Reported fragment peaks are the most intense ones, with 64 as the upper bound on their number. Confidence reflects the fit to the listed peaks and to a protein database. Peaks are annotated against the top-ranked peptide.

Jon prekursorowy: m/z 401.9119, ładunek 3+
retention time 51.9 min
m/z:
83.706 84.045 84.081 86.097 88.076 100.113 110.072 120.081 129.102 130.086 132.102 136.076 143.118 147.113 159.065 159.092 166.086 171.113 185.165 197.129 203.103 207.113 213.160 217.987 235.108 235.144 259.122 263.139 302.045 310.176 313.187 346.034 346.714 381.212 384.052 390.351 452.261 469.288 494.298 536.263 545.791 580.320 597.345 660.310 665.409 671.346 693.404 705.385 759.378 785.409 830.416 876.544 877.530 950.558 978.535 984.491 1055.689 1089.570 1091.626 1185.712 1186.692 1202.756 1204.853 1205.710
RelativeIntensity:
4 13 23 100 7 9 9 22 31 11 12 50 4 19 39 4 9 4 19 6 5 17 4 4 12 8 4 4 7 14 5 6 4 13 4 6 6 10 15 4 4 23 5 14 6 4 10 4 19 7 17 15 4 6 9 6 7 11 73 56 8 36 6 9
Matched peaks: 147.11 y1, 310.18 y2, 381.21 y3, 494.30 y4, 469.29 b4, 235.14 b4^2, 597.35 b5, 129.10 y1-H2O, 130.09 y1-NH3, 452.26 b4-NH3, 580.32 b5-NH3, 693.40 b6-NH3, 346.71 b6-H2O^2, 876.54 b8-H2O, 877.53 b8-NH3, 313.19 internal AQI, 84.05 imm Q-NH3, 84.08 imm K-NH3, 86.10 imm L/I, 136.08 imm Y
Leading candidate: QLRAQILAYK
Estimated probability: 0.99
Mods: none
Chemical formula: C55H94N16O14
Monoisotopic mass: 1202.7135 Da
Mass error: +0.3 ppm
Intensity explained: 42%
Backbone bonds with an ion: 6 of 9
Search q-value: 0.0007
Species: Homo sapiens
Residues whose order the peaks leave open: Q1-A4

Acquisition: Sample source (organism): Homo sapiens. Note that the peptides were measured with no protease digestion. Acquisition instrument: orbitrap.